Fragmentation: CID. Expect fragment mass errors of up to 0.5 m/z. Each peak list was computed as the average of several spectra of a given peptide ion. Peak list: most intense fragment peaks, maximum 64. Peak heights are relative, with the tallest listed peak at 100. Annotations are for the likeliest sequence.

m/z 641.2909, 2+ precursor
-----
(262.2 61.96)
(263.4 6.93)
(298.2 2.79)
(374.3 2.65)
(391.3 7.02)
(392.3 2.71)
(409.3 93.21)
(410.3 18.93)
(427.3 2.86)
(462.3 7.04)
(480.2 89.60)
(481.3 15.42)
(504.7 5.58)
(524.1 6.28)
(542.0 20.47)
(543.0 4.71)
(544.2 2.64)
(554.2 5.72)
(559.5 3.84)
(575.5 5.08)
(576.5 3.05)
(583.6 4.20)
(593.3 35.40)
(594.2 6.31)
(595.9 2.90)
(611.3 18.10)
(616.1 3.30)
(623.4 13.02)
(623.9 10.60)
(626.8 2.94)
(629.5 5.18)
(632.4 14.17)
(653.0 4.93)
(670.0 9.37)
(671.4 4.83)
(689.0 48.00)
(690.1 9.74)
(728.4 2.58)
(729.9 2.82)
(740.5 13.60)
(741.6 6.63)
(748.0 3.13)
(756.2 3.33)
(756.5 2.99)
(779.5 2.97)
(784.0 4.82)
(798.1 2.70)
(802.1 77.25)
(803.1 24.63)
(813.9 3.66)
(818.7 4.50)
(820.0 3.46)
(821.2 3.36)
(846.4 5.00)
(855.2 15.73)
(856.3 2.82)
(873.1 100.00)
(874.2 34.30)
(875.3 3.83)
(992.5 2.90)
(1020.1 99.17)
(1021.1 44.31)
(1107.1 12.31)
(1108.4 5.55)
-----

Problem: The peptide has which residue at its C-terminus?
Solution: That is arginine (R).

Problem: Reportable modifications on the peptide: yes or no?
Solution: Yes. To report: cyclisation to pyroglutamate on Q1.

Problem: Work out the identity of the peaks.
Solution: {"262.2": "y2", "409.3": "y3", "410.3": "y3 isotope", "480.2": "y4", "481.3": "y4 isotope", "524.1": "b5-H2O", "542.0": "b5", "543.0": "b5 isotope", "593.3": "y5", "594.2": "y5 isotope", "632.4": "parent-H2O++", "689.0": "b6", "690.1": "b6 isotope", "740.5": "y6", "741.6": "y6 isotope", "784.0": "b7-H2O", "802.1": "b7", "803.1": "b7 isotope", "855.2": "y7 or b8-H2O", "873.1": "b8", "874.2": "b8 isotope", "1020.1": "b9", "1021.1": "b9 isotope", "1107.1": "b10"}

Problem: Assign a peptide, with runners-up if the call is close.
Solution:
  Q[Gln->pyro-Glu]GEEDFLAFSR	0.99

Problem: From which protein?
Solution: Nucleoid-associated protein YejK (yejK, P33920), residues 72 to 82.